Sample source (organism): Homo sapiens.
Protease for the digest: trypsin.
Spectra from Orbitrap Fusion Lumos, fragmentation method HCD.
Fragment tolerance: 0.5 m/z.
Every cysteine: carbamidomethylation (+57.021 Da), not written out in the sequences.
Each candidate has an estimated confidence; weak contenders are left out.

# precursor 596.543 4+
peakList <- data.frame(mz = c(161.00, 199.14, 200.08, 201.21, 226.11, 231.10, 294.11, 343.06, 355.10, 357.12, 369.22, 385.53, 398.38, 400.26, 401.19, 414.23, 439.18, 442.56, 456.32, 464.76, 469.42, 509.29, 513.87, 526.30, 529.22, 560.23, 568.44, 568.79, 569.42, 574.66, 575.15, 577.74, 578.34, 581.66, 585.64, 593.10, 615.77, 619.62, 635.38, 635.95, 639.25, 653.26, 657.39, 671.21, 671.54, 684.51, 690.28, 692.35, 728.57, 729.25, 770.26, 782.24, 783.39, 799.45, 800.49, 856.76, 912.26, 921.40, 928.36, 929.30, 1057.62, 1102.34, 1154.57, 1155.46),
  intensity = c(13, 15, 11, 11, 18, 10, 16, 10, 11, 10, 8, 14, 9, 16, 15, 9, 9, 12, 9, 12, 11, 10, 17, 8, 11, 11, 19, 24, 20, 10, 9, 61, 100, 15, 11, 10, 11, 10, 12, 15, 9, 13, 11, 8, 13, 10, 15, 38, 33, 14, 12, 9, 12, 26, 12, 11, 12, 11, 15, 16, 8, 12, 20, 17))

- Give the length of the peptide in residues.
  The peptide has 22 residues.

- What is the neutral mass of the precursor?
  Multiplying (m/z − 1.00728) by 4 gives a neutral mass of 2382.143 Da.

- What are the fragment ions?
  y8 at 799.45 | y9 +E at 928.36 | y10 +E at 1057.62 | y11 +P at 1154.57 | y11++ at 577.74 | y12++ +D at 635.38 | y13++ +N at 692.35 | y17++ at 921.40 | b4 at 414.23 | b11++ at 615.77 | y6 or b6 at 671.54 | y7 or b13++ at 728.57 | y11 iso1 at 1155.46

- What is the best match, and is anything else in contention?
  KSTPKEETVNDPEEAGHRSGSK (very high)

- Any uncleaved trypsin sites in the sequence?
  3 left uncut: after K1, K5 and R18.

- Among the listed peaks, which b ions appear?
  b4 and b11.

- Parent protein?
  Nucleolar protein 56 (NOP56, O00567), residues 536 to 557.

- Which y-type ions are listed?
  y8, y9, y10, y11, y12, y13 and y17.